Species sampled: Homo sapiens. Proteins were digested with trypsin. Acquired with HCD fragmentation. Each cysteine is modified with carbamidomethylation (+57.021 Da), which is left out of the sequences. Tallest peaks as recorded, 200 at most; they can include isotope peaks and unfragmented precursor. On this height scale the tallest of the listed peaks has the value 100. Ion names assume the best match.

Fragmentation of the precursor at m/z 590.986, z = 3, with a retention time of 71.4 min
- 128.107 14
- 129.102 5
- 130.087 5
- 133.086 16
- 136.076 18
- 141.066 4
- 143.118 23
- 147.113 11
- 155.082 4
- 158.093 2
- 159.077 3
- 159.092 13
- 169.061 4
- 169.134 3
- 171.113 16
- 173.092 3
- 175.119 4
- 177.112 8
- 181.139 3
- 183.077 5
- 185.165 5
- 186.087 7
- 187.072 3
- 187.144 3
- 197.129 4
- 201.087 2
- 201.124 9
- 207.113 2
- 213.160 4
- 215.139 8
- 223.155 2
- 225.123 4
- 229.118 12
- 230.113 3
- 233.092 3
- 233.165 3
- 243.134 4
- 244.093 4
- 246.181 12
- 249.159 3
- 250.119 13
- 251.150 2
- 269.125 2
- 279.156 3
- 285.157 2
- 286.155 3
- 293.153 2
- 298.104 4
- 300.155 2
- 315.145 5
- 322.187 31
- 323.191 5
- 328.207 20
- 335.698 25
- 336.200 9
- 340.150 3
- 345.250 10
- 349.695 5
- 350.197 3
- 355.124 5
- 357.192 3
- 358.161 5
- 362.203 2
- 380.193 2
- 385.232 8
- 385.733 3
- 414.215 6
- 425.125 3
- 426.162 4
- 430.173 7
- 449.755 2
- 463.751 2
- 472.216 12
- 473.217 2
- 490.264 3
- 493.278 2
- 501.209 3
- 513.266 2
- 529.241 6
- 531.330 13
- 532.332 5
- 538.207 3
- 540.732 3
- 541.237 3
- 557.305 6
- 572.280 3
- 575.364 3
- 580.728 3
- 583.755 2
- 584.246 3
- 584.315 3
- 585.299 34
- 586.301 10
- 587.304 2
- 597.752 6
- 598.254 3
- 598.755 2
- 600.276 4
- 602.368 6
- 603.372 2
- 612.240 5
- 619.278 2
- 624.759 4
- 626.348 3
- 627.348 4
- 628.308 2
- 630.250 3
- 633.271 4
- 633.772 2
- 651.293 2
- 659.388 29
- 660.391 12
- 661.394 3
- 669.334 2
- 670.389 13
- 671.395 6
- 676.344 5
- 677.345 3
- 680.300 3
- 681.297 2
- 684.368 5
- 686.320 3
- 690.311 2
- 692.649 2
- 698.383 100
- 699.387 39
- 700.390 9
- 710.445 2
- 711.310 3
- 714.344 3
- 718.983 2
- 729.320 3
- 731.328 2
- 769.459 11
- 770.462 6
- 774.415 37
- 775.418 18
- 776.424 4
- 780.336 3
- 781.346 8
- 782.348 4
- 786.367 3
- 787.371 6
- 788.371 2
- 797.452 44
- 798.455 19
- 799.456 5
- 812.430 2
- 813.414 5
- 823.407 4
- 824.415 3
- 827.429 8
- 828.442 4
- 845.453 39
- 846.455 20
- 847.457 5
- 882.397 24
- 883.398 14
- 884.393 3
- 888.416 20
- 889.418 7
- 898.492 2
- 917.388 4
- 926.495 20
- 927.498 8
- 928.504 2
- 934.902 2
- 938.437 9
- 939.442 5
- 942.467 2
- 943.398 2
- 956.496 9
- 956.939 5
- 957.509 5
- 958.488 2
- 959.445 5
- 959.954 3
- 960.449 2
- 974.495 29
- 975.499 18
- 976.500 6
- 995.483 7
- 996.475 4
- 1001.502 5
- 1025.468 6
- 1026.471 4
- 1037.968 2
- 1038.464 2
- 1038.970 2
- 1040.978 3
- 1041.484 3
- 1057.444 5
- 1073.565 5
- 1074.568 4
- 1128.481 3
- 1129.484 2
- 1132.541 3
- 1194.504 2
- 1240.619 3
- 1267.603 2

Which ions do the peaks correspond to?
y(1)-H2O+ 129.10 | y(1)-NH3+ 130.09 | y(1)+ 147.11 | internal-AD-CO 159.08 | immonium W 159.09 | a(2)+ 173.09 | b(2)-H2O+ 183.08 | internal-LV-CO 185.17 | internal-AD 187.07 | b(2)+ 201.09 | internal-DI-CO 201.12 | internal-LV 213.16 | internal-DI 229.12 | internal-ADG 244.09 | y(2)+ 246.18 | internal-WV 286.16 | b(5)++ 293.15 | internal-VEA 300.16 | internal-GAW 315.15 | y(3)+ 345.25 | b(6)++ 349.70 | b(6)++ isotope 350.20 | b(3)+ 357.19 | internal-GAWV 414.22 | internal-DGAW 430.17 | b(8)++ 463.75 | b(4)+ 472.22 | b(4)+ isotope 473.22 | b(9)-H2O++ 490.26 | y(4)+ 531.33 | y(4)+ isotope 532.33 | a(5)+ 557.31 | b(5)+ 585.30 | b(5)+ isotope 586.30 | b(5)+ 2nd isotope 587.30 | y(5)+ 602.37 | y(5)+ isotope 603.37 | y(6)+ 659.39 | y(6)+ isotope 660.39 | y(6)+ 2nd isotope 661.39 | a(6)+ 670.39 | a(6)+ isotope 671.40 | b(6)+ 698.38 | b(6)+ isotope 699.39 | b(6)+ 2nd isotope 700.39 | a(7)+ 769.46 | a(7)+ isotope 770.46 | y(7)+ 774.42 | y(7)+ isotope 775.42 | y(7)+ 2nd isotope 776.42 | b(7)+ 797.45 | b(7)+ isotope 798.46 | b(7)+ 2nd isotope 799.46 | y(8)+ 845.45 | y(8)+ isotope 846.46 | y(8)+ 2nd isotope 847.46 | b(8)+ 926.50 | b(8)+ isotope 927.50 | b(8)+ 2nd isotope 928.50 | y(9)+ 974.50 | y(9)+ isotope 975.50 | y(9)+ 2nd isotope 976.50 | y(10)+ 1073.57 | y(10)+ isotope 1074.57 | b(12)+ 1240.62

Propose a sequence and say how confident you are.
AERDILVEADGAWVVK
Estimated probability: 99%

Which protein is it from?
Serine/threonine-protein kinase 38-like (STK38L, Q9Y2H1), residues 137 to 152.

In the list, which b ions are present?
b2, b3, b4, b5, b6, b7, b8 and b12.

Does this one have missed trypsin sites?
The chain stayed uncut after R3, which makes 1.

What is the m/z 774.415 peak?
Peak m/z 774.415 -> y(7)+: the last 7 residues (DGAWVVK), charge 1+.